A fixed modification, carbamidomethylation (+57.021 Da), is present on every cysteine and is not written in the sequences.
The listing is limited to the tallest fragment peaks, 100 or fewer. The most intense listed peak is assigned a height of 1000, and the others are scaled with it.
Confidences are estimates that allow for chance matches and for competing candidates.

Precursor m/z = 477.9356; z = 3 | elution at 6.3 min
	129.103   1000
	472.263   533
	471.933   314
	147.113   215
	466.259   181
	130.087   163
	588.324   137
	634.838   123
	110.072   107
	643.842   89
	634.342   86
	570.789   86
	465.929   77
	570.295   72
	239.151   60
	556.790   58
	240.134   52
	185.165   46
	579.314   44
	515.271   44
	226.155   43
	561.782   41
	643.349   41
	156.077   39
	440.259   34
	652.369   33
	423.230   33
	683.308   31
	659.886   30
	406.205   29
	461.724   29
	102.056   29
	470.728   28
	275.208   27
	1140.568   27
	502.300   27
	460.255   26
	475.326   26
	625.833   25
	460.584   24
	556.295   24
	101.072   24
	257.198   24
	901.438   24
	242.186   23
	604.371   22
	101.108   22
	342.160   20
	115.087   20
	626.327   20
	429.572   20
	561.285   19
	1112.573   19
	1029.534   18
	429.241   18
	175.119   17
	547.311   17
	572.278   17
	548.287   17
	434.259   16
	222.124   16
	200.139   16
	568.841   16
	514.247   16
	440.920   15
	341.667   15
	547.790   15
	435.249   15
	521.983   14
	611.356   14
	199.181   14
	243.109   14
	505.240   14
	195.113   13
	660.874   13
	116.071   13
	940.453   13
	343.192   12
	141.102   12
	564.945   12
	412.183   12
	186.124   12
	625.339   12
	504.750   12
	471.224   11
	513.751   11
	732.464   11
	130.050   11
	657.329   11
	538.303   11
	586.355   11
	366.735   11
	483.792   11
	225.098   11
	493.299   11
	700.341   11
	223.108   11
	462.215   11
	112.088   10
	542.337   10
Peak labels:
101.07,a1
101.11,K immonium
102.06,E immonium
112.09,R-NH3 immonium
129.10,y1-H2O
130.09,y1-NH3
147.11,y1
186.12,int. KG
239.15,b2-H2O
240.13,b2-NH3
242.19,int. LK
257.20,y2-H2O
275.21,y2
341.67,b6-H2O²⁺
342.16,b6-NH3²⁺
366.74,y6²⁺
406.21,b7-NH3²⁺
412.18,b4-NH3
435.25,y11³⁺
470.73,b8-NH3²⁺
471.93,prec-H2O³⁺
472.26,prec-NH3³⁺
475.33,y4
493.30,y8-H2O²⁺
502.30,y8²⁺
513.75,b9-H2O²⁺
514.25,b9-NH3²⁺
570.30,b10-H2O²⁺
570.79,b10-NH3²⁺
579.31,y10-H2O²⁺
586.36,y5-H2O
588.32,y10²⁺
604.37,y5
634.34,b11-H2O²⁺
634.84,b11-NH3²⁺
643.35,b11²⁺
652.37,y11²⁺
683.31,b6-NH3
700.34,b6
732.46,y6
940.45,b8-NH3
1140.57,b10-NH3
Call: QKGDRDKESLKK (almost certain)
Precursor error: +0.6 ppm
Backbone bonds with an ion: 8 of 11
Source protein: Outer dense fiber protein 2 (ODF2, Q5BJF6)
Position in protein: 393-404
Organism: Homo sapiens
Neutral mass: 1430.785 Da
Residues the ladder does not order: G3-D4, R5-D6, S9-L10

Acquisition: The sample material stems from Homo sapiens. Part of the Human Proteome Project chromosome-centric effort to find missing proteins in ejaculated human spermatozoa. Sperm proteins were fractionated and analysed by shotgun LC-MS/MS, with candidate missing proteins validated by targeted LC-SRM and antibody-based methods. Experimental condition: material: ejaculated spermatozoa. The proteins had been digested by trypsin. The data were collected using HCD fragmentation.